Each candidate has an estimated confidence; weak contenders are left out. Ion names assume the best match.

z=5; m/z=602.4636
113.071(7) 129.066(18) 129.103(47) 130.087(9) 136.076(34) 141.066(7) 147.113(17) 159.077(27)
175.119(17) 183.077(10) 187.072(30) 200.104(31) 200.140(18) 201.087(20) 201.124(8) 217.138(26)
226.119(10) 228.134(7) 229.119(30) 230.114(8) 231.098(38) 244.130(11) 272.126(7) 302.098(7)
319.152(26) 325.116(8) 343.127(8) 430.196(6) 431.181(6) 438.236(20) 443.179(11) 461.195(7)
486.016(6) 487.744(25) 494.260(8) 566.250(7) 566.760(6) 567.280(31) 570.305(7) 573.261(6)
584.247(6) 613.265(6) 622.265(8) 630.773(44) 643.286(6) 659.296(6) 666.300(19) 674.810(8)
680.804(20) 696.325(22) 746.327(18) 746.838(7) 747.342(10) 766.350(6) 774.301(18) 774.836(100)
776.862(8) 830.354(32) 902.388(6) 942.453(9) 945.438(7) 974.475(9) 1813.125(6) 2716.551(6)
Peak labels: 147.113 y1 +K, 438.236 y3 +YQ, 567.280 y4 +E, 696.325 y5 +E, 680.804 y10^2, 746.327 y11^2 +M, 774.836 y12^2 +G, 187.072 b2 +GE, 302.098 b3 +D, 430.196 b4 +K, 774.301 b8, 902.388 b9 +K, 566.250 b12^2 +SAA, 630.773 b13^2 +E, 129.103 y1-18, 130.087 y1-17, 830.354 y13-17^2, 443.179 b9-17^2, 622.265 b13-17^2, 159.077 a2, 183.077 int. AE-18, 200.104 int. AQ, 201.087 int. AE, 230.114 int. SAA, 244.130 int. DK, 272.126 int. AAE, 136.076 Y immonium
Likeliest peptide: GEDKGDGDKSAAEAQGMSREEYEEYQK picked at isotope +1 - 0.90
Modified residues: none | Formula: C122H187N35O52S | Monoisotopic mass: 3006.2785 Da | Intensity explained: 59% | Backbone bonds with an ion: 14 of 26 | Protein match: Complexin-3 (CPLX3, Q8WVH0) | Position in protein: 23-49

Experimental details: The material is from Homo sapiens. The spectra were recorded with HCD fragmentation.